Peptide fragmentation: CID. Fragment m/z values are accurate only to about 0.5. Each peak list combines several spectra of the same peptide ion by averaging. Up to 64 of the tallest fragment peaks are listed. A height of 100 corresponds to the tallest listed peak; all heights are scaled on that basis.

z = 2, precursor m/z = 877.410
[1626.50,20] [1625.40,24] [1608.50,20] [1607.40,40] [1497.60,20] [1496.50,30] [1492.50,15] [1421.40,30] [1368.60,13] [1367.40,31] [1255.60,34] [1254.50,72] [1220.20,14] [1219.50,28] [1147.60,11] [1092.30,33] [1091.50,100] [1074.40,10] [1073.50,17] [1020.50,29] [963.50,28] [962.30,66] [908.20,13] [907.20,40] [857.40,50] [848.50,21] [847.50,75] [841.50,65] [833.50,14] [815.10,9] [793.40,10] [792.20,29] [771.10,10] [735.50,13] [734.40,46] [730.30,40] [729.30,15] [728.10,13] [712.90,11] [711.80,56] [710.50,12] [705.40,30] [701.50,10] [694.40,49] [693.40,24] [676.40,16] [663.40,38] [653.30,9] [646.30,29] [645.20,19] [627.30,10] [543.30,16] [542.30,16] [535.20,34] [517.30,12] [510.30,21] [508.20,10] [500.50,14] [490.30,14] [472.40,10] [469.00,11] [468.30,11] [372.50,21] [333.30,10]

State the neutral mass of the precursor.
It comes to 1752.805 Da, via (m/z − 1.00728) × 2.

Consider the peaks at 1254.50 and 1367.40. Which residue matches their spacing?
Gap 112.90: leucine or isoleucine (L/I), residue mass 113.08.

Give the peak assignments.
333.30 (y3), 535.20 (y5), 734.40 (y7), 847.50 (y8), 962.30 (y9), 1254.50 (y11), 1367.40 (y12), 1496.50 (y13), 792.20 (b6), 907.20 (b7), 1020.50 (b8), 1219.50 (b10), 1421.40 (b12), 1492.50 (b13), 646.30 (b5-NH3), 645.20 (b5-H2O or y6-H2O), 663.40 (b5 or y6), 1073.50 (b9-H2O or y10-H2O), 1091.50 (y10 or b9), 735.50 (y7 M+1), 848.50 (y8 M+1), 908.20 (b7 M+1), 1255.60 (y11 M+1), 1368.60 (y12 M+1), 1497.60 (y13 M+1)

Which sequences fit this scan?
KEELYEDLAQSDADK (prob. 0.99)

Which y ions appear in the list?
y3, y5, y7, y8, y9, y11, y12 and y13.

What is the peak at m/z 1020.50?
Assignment for m/z 1020.50: b8, i.e. the first 8 residues (KEELYEDL), charge 1+.